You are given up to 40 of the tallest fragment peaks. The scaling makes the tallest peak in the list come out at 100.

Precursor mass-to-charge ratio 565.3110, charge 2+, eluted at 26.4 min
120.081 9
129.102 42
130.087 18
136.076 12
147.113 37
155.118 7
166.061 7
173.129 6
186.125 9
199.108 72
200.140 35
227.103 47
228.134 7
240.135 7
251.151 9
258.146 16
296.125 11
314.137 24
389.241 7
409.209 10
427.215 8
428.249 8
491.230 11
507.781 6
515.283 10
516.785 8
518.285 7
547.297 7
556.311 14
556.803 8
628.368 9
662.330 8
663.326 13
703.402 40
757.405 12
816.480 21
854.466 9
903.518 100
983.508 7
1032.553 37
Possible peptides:
1. PESIGKEIEK: 99%
Mods: none
Formula: C49H84N12O18
Theoretical neutral mass: 1128.6027 Da
Bonds covered: 8 of 9
Termini: one end was not made by the enzyme
Residues the ladder does not order: G5-K6
Ion assignments: 129.102 y1-H2O, 130.087 y1-NH3, 147.113 y1, 186.125 int. GK, 199.108 a2, 227.103 b2, 258.146 y2-H2O, 296.125 b3-H2O, 314.137 b3, 389.241 y3, 409.209 b4-H2O, 428.249 int. IGKE, 507.781 y9-H2O 2+, 516.785 y9 2+, 518.285 y4, 556.311 precursor-H2O 2+, 556.803 precursor-NH3 2+, 628.368 y5-H2O, 703.402 y6, 816.480 y7, 854.466 b8, 903.518 y8, 983.508 b9, 1032.553 y9

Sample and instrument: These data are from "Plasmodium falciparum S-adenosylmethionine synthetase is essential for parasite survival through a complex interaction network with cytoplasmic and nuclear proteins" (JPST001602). Conditions of this sample: organism: Plasmodium falciparum; strain: NF54; extract: streptavidin pull-down of biotinylated proteins; method: nanoLC-MS/MS Orbitrap Exploris 480 DDA positive mode. Protease: trypsin. Fragmentation by HCD.